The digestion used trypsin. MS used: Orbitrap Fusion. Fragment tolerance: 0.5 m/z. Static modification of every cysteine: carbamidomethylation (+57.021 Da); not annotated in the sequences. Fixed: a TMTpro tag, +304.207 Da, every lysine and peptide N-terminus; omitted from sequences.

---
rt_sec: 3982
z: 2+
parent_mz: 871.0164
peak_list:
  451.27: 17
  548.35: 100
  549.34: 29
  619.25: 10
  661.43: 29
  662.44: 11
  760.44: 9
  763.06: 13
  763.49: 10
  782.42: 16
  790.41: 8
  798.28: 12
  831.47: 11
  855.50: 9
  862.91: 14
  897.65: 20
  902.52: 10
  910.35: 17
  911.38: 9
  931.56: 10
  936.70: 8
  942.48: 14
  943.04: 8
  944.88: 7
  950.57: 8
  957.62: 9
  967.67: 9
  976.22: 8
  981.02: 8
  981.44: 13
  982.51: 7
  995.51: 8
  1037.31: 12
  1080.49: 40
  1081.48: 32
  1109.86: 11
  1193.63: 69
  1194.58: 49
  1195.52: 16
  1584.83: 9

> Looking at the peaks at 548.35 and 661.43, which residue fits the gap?
Gap: 113.08 | Match: leucine or isoleucine (L/I) | Residue mass: 113.08

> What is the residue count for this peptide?
Length: 11 residues.

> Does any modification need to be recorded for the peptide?
No.

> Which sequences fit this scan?
1) GGAEYQAVLPK	good

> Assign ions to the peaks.
548.35 -> y2, 1193.63 -> b9, 1194.58 -> b9 M+1, 1080.49 -> b8, 1081.48 -> b8 M+1, 661.43 -> y3, 549.34 -> y2 M+1, 910.35 -> b6, 451.27 -> y1, 782.42 -> b5, 862.91 -> precursor-NH3^2+, 942.48 -> y6-NH3, 981.44 -> b7, 831.47 -> y5, 662.44 -> y3 M+1, 619.25 -> b4, 760.44 -> y4, 911.38 -> b6 M+1, 982.51 -> b7 M+1

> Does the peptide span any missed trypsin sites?
None were missed.